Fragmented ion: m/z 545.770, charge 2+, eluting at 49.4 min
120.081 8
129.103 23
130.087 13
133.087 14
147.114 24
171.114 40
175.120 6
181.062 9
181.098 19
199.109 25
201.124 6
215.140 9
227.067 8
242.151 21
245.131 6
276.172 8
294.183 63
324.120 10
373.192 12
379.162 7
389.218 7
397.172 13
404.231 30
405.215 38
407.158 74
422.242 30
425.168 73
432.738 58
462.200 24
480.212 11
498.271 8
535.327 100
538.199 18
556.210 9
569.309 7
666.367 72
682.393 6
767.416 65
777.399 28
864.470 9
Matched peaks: y4 535.327, b4-H2O 407.158, b4 425.168, y5 666.367, y6 767.416, y2 294.183, y7(2+) 432.738, PT-CO internal 171.114, y3-NH3 405.215, y3-H2O 404.231, y3 422.242, PT internal 199.109, y1 147.114, y1-H2O 129.103, LQ internal 242.151, PT-H2O internal 181.098, b5-H2O 538.199, a4 397.172, y1-NH3 130.087, MLQ internal 373.192, b3 324.120, y7 864.470, b5 556.210, y2-H2O 276.172, F immonium 120.081, b2 227.067, LQF internal 389.218, ML internal 245.131
Putative peptide: (pyro)-QDPTMLQFK
Reliability: firm, 99%
Calculated monoisotopic mass: 1089.5165 Da; Bonds covered: 7 of 8; Organism: Homo sapiens; Measured neutral mass: 1089.525 Da; Residues whose order the peaks leave open: Q1-D2

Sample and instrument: The sample was obtained from Homo sapiens. Fragmentation mode: HCD.